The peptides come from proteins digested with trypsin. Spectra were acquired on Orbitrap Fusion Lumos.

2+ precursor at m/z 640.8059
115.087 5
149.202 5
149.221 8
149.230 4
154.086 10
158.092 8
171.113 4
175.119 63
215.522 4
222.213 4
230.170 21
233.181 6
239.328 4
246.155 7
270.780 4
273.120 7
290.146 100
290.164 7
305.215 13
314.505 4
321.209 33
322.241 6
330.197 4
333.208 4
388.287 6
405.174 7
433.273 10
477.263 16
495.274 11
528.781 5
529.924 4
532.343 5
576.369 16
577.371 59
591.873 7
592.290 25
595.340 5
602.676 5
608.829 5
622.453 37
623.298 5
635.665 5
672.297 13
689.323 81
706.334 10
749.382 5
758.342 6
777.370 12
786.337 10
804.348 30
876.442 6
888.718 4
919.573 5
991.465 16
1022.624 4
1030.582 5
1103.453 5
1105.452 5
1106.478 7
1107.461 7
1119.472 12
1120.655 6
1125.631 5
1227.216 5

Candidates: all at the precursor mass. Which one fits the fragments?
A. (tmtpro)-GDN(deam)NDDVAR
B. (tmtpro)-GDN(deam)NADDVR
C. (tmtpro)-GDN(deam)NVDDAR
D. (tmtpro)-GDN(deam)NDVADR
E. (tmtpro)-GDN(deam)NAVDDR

It's E: (tmtpro)-GDN(deam)NAVDDR.

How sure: secure
Peak labels: y1-NH3 (158.09), int AV (171.11), y1 (175.12), y2-NH3 (273.12), y2 (290.15), intact tag (305.22), y3 (405.17), b2 (477.26), b3 (592.29), y6-NH3 (672.30), y6 (689.32), b4 (706.33), b5 (777.37), y7-H2O (786.34), y7 (804.35), b6 (876.44), b7 (991.47)